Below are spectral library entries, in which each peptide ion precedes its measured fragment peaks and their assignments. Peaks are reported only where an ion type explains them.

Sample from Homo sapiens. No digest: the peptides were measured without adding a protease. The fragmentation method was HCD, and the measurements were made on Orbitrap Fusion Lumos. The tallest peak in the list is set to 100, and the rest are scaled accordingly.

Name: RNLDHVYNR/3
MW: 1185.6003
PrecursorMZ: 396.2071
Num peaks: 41
110.071 56 Imm-H
112.087 3 Imm-R-NH3
136.076 8 Imm-Y
157.108 3 y1-H2O
158.092 2 y1-NH3
175.119 18 y1
209.140 3 int(HV-CO)
235.144 3 int(VY-CO)
237.134 3 int(HV)
254.124 3 b2-NH3
263.138 2 int(VY)
271.151 8 b2
272.135 8 y2-NH3
276.150 2 y4++
278.113 4 int(YN)
289.162 8 y2
309.659 7 b5-H2O++
310.154 1 b5-NH3++
318.664 28 b5++
344.680 7 y5++
352.162 1 int(DHV)
356.241 6 a3
367.211 2 b3-NH3
368.199 3 b6++
384.235 7 b3
390.202 4 parent-H2O+++
434.215 2 y3-H2O
435.198 7 y3-NH3
452.225 79 y3
481.257 1 b4-H2O
482.236 9 b4-NH3
499.262 100 b4
506.752 1 b8++
534.268 3 y4-NH3
551.294 54 y4
608.326 2 a5
618.311 10 b5-H2O
636.321 34 b5
688.352 6 y5
735.389 2 b6
803.381 2 y6
ID confidence: 99%

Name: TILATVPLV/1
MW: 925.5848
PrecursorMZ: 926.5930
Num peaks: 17
187.144 18 a2
215.139 29 b2
268.165 64 int(LAT-H2O)
286.177 16 int(LAT)
298.213 11 int(ILA)
310.213 17 y3-H2O
328.223 100 b3
369.213 22 int(ATVP)
381.249 20 b4-H2O
399.260 20 b4
411.258 11 int(TVPL)
427.292 19 y4
472.312 7 a5
482.298 83 b5-H2O
500.308 11 b5
510.328 21 y5-H2O
581.365 24 b6-H2O
ID confidence: 95%

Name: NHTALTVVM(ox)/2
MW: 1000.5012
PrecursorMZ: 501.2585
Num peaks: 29
110.071 3 Imm-H
166.053 100 y1
201.123 12 y2-CH4SO
224.114 1 a2
235.082 4 b2-NH3
252.109 19 b2
265.122 53 y2
310.661 3 b6-H2O++
335.146 2 b3-H2O
336.130 2 b3-NH3
353.157 9 b3
360.195 3 b7-H2O++
364.191 2 y3
406.184 7 b4-H2O
424.194 14 b4
469.259 3 parent-CH4SO++
492.255 1 parent-H2O++
509.283 3 a5
519.268 3 b5-H2O
520.249 2 b5-NH3
537.278 19 b5
620.315 43 b6-H2O
638.326 24 b6
709.400 4 a7
719.384 52 b7-H2O
737.394 18 b7
808.469 2 a8
818.452 7 b8-H2O
836.463 11 b8
ID confidence: 99%

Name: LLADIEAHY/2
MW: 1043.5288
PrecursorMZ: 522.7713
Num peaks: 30
110.071 8 Imm-H
136.076 9 Imm-Y
157.133 3 int(LA-CO)
182.081 3 y1
185.129 3 int(LA)
187.071 1 int(AD)
199.180 83 a2
201.123 2 int(DI-CO)
209.103 5 int(AH)
227.175 32 b2
229.118 2 int(DI)
243.134 2 int(IE)
298.213 2 b3
300.155 4 int(LAD)
301.129 3 y2-H2O
319.140 35 y2
338.146 3 int(EAH)
390.177 14 y3
413.239 3 b4
429.198 3 int(ADIE)
451.230 3 int(IEAH)
501.207 2 y4-H2O
519.220 10 y4
632.304 16 y5
729.321 1 y6-H2O
747.331 23 y6
800.357 6 y7-H2O
818.368 100 y7
913.438 1 y8-H2O
931.452 20 y8
ID confidence: 99%